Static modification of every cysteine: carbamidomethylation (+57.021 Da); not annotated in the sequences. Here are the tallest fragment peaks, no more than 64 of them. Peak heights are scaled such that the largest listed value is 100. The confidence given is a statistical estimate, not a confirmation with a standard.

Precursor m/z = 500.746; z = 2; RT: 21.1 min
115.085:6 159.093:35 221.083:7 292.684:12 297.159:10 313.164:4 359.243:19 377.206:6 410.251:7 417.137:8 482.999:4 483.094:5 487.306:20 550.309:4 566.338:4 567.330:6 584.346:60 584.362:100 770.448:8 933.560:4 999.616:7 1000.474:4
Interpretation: DDWPQALR
Conf.: very likely
Modifications: none | Formula: C44H65N13O14 | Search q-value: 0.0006 | Observed mass: 999.477 Da
Matched peaks: immonium W at 159.093; y5^2 at 292.684; internal PQA at 297.159; y3 at 359.243; y6-NH3^2 at 377.206; b3 at 417.137; y4 at 487.306; y5-NH3 at 567.330; y5 at 584.346; y6 at 770.448

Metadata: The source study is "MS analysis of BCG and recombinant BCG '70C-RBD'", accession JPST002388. Experimental condition: organism: Mycobacterium bovis BCG; medium: Sauton medium; extract: SDS-PAGE gel band, in-gel trypsin digest. Protease: trypsin. Instrument: TripleTOF 5600.